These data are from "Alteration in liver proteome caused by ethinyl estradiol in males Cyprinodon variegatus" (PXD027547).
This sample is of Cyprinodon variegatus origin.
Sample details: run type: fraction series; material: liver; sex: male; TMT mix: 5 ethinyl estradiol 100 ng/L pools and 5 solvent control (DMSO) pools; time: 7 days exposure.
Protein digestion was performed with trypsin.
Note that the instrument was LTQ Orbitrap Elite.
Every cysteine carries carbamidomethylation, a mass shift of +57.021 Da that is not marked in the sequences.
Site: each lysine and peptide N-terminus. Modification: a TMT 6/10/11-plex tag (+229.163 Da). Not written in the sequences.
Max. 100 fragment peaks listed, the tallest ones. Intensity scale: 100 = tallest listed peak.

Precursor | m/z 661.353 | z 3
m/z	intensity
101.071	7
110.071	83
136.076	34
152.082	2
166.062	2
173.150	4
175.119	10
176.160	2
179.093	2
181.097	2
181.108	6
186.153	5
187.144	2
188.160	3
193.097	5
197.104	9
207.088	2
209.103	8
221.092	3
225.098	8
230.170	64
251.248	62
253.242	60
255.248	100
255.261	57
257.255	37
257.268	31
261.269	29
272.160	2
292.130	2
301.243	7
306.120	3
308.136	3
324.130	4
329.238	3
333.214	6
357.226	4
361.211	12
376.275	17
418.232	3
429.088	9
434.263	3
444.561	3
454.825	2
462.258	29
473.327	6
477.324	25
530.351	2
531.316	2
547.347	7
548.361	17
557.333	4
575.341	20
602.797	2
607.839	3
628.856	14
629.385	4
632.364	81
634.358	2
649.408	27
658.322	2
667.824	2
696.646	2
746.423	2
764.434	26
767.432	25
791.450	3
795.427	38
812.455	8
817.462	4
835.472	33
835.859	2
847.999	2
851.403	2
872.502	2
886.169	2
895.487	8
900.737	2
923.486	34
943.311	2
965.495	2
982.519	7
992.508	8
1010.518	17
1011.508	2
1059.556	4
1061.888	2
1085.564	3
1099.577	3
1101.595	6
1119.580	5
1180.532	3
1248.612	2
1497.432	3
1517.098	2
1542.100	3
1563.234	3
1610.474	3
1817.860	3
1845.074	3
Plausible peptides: {"MTIGYQSHADTATK": "99%"}
Mods: only the fixed ones; Elemental formula: C80[13C]8H142N20[15N]2O27S; Cleavages seen: 13 of 13; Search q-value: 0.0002; Protein match: Eukaryotic translation initiation factor 4eb (A0A3Q2EAZ9); Location: 200-213; Organism: Cyprinodon variegatus; Precursor neutral mass: 1981.037 Da; Residues whose order the peaks leave open: none
Explained peaks: {"immonium Q": 101.07, "immonium H": 110.07, "immonium Y": 136.08, "int HA-28": 181.11, "int GY-28": 193.10, "int SH-28": 197.10, "int SH-18": 207.09, "int HA": 209.10, "int GY": 221.09, "int SH": 225.10, "tag ion": 230.17, "int TIG": 272.16, "int YQ": 292.13, "int HAD": 324.13, "a1": 333.21, "b1": 361.21, "y1": 376.28, "a2": 434.26, "b2": 462.26, "y2": 477.32, "y3-18": 530.35, "a3": 547.35, "y3": 548.36, "b3-18": 557.33, "b3": 575.34, "b4": 632.36, "y4": 649.41, "b10-18^2": 658.32, "y5-18": 746.42, "y5": 764.43, "a5": 767.43, "b5": 795.43, "y6-18": 817.46, "y6": 835.47, "a6": 895.49, "b6": 923.49, "a7": 982.52, "b7-18": 992.51, "b7": 1010.52, "y8": 1059.56}